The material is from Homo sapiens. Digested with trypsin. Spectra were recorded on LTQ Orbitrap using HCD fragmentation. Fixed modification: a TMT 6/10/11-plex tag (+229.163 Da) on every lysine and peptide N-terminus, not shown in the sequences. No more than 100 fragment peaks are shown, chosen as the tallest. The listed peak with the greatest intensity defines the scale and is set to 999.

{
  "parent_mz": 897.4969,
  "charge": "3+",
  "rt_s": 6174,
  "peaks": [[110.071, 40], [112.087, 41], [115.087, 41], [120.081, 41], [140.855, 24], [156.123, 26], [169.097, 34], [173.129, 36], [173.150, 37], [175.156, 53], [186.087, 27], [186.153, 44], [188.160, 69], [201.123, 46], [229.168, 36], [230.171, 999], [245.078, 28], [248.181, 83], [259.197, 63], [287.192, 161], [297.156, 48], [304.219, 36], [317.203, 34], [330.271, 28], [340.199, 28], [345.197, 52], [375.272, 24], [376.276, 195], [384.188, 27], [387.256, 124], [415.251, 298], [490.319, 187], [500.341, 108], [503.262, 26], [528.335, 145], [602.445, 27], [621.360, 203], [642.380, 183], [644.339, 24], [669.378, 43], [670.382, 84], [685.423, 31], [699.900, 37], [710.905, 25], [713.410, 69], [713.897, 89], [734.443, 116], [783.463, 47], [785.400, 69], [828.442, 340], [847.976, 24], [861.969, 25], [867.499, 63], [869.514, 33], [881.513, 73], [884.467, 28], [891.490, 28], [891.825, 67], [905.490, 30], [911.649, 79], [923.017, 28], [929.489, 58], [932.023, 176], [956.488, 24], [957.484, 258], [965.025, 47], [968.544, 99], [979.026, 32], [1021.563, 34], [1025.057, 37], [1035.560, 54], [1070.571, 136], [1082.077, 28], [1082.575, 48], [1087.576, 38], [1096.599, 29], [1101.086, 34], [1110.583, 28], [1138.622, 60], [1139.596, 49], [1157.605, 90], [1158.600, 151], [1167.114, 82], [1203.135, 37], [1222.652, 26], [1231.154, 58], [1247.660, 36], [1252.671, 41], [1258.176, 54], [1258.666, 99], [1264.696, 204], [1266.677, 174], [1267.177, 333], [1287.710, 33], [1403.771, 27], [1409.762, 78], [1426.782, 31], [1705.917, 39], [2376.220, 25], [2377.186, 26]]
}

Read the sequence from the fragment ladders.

Neutral mass 2689.469 Da (precursor m/z 897.4969, 3+).

Here is the y series, read from the C-terminus and starting from water plus a proton (19.018):
y1 376.276: +357.258 = K(+229.16)
y2 490.319: +114.043 = N
y3 621.360: +131.041 = M
y4 734.443: +113.083 = L/I
y5 881.513: +147.070 = F
y6 968.544: +87.031 = S
y7 1096.599: +128.055 = Q
y9 1264.696: +168.097 = possibly A + P (order not shown)
Delta (MH+ - last y): 1425.78 = an open gap

The b ladder begins at 1.007 (a proton) and is read from the N-terminus:
b1 287.192: +286.185 = G with the terminal +229.16
b2 415.251: +128.059 = Q
b3 528.335: +113.084 = L/I
b4 642.380: +114.045 = N
b5 713.410: +71.030 = A
b6 828.442: +115.032 = D
b7 957.484: +129.042 = E
b8 1070.571: +113.087 = L/I
b9 1157.605: +87.034 = S
b11 1426.782: +269.177 = possibly L/I + R (order not shown)

These singly charged ions give only part of the sequence: GQLNADELS[269.177][168.097]QSFLMNK. L stands for leucine or isoleucine, which have the same mass.

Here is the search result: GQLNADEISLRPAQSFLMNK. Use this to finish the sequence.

269.177: LR, 269.185 by calculation
168.097: PA, 168.090 by calculation
Peptide mass: 2689.463 Da (calculated).

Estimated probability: 99%
Assignments:
376.276 y1 +K
490.319 y2 +N
621.360 y3 +M
734.443 y4 +L
881.513 y5 +F
968.544 y6 +S
1096.599 y7 +Q
1264.696 y9 +PA
710.905 y10^2 +R
867.499 y13^2 +ISL
932.023 y14^2 +E
1025.057 y16^2 +AD
1082.077 y17^2 +N
1138.622 y18^2 +L
287.192 b1 +G
415.251 b2 +Q
528.335 b3 +L
642.380 b4 +N
713.410 b5 +A
828.442 b6 +D
957.484 b7 +E
1070.571 b8 +I
1157.605 b9 +S
1426.782 b11 +LR
713.897 b11^2
861.969 b14^2 +PAQ
905.490 b15^2 +S
979.026 b16^2 +F
1035.560 b17^2 +L
1101.086 b18^2 +M
1247.660 y9-17
1403.771 y10-17
923.017 y14-18^2
1139.596 b9-18
1252.671 b10-18
1409.762 b11-17
1705.917 b14-17
259.197 a1
387.256 a2
500.341 a3
685.423 a5
929.489 a7
891.490 prec-18^3
891.825 prec-17^3
169.097 int PA
173.129 int IS-28
186.087 int NA
201.123 int IS
245.078 int DE
297.156 int PAQ
384.188 int PAQS
644.339 int PAQSFL
112.087 immonium R-17
120.081 immonium F
230.171 tag ion
1082.575 y17^2 M+1
Likely interfering peptide: SPEQNVPVILLK, charge 2, m/z 898.06; its peaks: y3 602.445, b5 785.400, b6 884.467, y6 911.649